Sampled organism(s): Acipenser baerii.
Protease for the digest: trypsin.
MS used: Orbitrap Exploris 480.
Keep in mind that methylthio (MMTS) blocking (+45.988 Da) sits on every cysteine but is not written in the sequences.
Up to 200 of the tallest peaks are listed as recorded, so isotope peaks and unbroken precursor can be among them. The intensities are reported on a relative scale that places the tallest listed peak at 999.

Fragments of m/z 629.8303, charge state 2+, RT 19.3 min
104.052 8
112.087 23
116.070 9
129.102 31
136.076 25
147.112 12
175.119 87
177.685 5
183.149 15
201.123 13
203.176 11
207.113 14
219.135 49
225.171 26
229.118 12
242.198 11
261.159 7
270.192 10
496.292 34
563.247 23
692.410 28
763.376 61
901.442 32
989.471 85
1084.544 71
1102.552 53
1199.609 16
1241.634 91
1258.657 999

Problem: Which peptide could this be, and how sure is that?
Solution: RLPEPVYNDR
Estimated confidence: secure
Runners-up: none in contention

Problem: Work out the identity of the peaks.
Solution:
prec+	1258.657
y1+	175.119
y8+	989.471
b9+	1084.544
y6+	763.376
y9+	1102.552
b4+	496.292
b6+	692.410
Imm-Y	136.076
Imm-R-NH3	112.087
a2+	242.198
b2+	270.192

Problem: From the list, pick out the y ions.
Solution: y1, y6, y8 and y9.

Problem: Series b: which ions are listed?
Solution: b2, b4, b6 and b9.